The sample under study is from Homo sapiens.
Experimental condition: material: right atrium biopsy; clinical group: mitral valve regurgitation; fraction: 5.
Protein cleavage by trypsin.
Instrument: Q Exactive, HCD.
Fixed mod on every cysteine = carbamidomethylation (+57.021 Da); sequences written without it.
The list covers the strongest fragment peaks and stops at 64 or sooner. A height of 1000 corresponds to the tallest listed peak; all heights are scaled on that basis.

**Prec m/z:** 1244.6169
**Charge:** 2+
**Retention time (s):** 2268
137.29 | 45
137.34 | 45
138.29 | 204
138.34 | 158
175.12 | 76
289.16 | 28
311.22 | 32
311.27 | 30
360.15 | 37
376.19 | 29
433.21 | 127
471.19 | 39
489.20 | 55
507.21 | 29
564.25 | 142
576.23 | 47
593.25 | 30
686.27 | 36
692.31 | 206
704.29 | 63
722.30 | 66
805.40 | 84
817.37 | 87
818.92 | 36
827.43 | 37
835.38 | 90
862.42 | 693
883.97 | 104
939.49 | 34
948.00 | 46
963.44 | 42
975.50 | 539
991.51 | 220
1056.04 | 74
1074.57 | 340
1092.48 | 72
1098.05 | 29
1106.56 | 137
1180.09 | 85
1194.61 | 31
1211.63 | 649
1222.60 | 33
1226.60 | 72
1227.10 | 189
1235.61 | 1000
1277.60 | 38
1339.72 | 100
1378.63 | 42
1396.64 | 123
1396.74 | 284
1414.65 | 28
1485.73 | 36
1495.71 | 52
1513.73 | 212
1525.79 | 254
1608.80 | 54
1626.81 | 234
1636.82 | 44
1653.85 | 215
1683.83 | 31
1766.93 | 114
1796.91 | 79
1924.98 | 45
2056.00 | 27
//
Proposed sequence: EFTESQLQEGKHVIGLQMGSNR
Estimated confidence: high
Chemical formula: C105H170N32O36S | Share of listed intensity explained: 88% | Bonds covered: 21 of 21 | Species: Homo sapiens | Measured neutral mass: 2487.219 Da | Order not fixed by the main ion series: none
Fragment matches: 1235.61 [precursor-18^2] | 862.42 [y8] | 1211.63 [y11] | 975.50 [y9] | 1074.57 [y10] | 1396.74 [y13] | 1525.79 [y14] | 1626.81 [b14] | 991.51 [y18^2] | 1653.85 [y15] | 1513.73 [b13] | 692.31 [y6] | 564.25 [y5] | 1106.56 [y20^2] | 433.21 [y4] | 1396.64 [b12-18] | 1766.93 [y16] | 883.97 [y16^2] | 1339.72 [y12] | 835.38 [b7] | 817.37 [b7-18] | 1180.09 [y21^2] | 805.40 [y7] | 1796.91 [b16] | 175.12 [y1] | 1056.04 [y19^2] | 1092.48 [b9] | 722.30 [b6] | 704.29 [b6-18] | 489.20 [b4-18] | 1608.80 [b14-18] | 1495.71 [b13-18] | 576.23 [b5-18] | 948.00 [y17^2] | 1924.98 [b17] | 1636.82 [y15-17] | 963.44 [b8] | 1277.60 [b11] | 827.43 [y15^2] | 360.15 [b3-18] | 1485.73 [a13] | 818.92 [y15-17^2] | 939.49 [y17-17^2] | 1194.61 [y11-17] | 1683.83 [b15] | 376.19 [y3] | 1098.05 [y20-17^2] | 507.21 [b4] | 289.16 [y2] | 1414.65 [b12] | 2056.00 [b18]